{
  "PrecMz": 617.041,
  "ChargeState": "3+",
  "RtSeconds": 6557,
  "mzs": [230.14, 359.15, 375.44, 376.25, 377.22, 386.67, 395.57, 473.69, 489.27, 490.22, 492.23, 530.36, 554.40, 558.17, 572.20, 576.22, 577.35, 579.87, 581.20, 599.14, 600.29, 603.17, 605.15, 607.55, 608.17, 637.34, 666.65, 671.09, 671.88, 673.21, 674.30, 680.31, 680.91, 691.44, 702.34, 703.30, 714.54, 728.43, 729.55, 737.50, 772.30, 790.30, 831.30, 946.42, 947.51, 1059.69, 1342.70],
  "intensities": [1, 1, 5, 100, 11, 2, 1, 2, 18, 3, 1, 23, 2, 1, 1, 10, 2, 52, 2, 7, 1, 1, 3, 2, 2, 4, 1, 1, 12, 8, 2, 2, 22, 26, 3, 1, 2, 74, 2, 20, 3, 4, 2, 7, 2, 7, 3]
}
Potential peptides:
#1 [TMT6plex]-LFLVEDLVDSLK[TMT6plex] (prob. 0.99)
Modified residues: a TMT 6/10/11-plex tag on the N-terminus and a TMT 6/10/11-plex tag on K12 | Monoisotopic mass: 1848.1014 Da | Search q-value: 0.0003 | Protein match: Reticulon-3 (RTN3, O95197) | Residues: 948-959 | Observed mass: 1848.101 Da | Order not shown by the fragments: L1-V4, E5-D6
Ions assigned: 376.25 y1; 377.22 y1 M+1; 473.69 b6^2; 489.27 y2; 530.36 b7^2; 576.22 y3; 577.35 y3 M+1; 579.87 b8^2; 637.34 b9^2; 673.21 y4-H2O; 691.44 y4; 702.34 b4; 703.30 b4 M+1; 728.43 b11-H2O^2; 737.50 b11^2; 772.30 y5-H2O; 790.30 y5; 946.42 b6; 947.51 b6 M+1; 1059.69 b7

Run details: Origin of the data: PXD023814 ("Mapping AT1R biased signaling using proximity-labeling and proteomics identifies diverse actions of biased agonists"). Source species: Homo sapiens. The protease used was trypsin. Fragmentation by CID. Low-resolution MS/MS; allow 0.5 m/z on fragment masses.